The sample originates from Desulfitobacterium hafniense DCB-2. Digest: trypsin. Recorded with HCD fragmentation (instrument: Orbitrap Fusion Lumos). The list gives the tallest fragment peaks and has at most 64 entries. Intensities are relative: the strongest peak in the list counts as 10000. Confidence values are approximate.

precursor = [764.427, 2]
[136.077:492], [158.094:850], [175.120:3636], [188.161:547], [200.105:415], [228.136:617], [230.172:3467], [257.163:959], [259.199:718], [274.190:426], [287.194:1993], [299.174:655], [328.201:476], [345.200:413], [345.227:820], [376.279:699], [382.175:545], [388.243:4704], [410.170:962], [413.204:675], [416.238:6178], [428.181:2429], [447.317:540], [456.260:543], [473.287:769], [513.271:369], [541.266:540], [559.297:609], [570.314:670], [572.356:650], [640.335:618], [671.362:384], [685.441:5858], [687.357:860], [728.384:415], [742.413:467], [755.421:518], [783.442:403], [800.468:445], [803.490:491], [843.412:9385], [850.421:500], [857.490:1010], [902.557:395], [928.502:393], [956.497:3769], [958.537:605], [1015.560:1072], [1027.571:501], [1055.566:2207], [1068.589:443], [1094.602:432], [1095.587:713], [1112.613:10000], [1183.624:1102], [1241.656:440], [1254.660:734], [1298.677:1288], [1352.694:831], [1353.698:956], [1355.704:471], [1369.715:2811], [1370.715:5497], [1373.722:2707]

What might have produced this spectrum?
[TMT6plex]-GEPGTGDIVQAVR
How sure: confident

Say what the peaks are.
| m/z | ion |
|---|---|
| 158.094 | y1-NH3 |
| 175.120 | y1 |
| 200.105 | internal QA |
| 228.136 | internal VQ |
| 230.172 | cleaved tag |
| 257.163 | y2-NH3 |
| 259.199 | a1 |
| 274.190 | y2 |
| 287.194 | b1 |
| 299.174 | internal VQA |
| 328.201 | y3-NH3 |
| 345.227 | y3 |
| 388.243 | a2 |
| 416.238 | b2 |
| 428.181 | internal PGTGD |
| 456.260 | y4-NH3 |
| 473.287 | y4 |
| 541.266 | internal PGTGDI |
| 570.314 | b4 |
| 572.356 | y5 |
| 671.362 | b5 |
| 685.441 | y6 |
| 728.384 | b6 |
| 755.421 | precursor-H2O^2+ |
| 783.442 | y7-NH3 |
| 800.468 | y7 |
| 843.412 | b7 |
| 857.490 | y8 |
| 928.502 | a8 |
| 956.497 | b8 |
| 958.537 | y9 |
| 1015.560 | y10 |
| 1027.571 | a9 |
| 1055.566 | b9 |
| 1094.602 | y11-H2O |
| 1095.587 | y11-NH3 |
| 1112.613 | y11 |
| 1183.624 | b10 |
| 1241.656 | y12 |
| 1254.660 | b11 |

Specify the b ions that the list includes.
b1, b2, b4, b5, b6, b7, b8, b9, b10 and b11.

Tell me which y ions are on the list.
y1, y2, y3, y4, y5, y6, y7, y8, y9, y10, y11 and y12.

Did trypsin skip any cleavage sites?
Zero.

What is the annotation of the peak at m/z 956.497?
Peak m/z 956.497 -> b8: the first 8 residues (GEPGTGDI), charge 1+.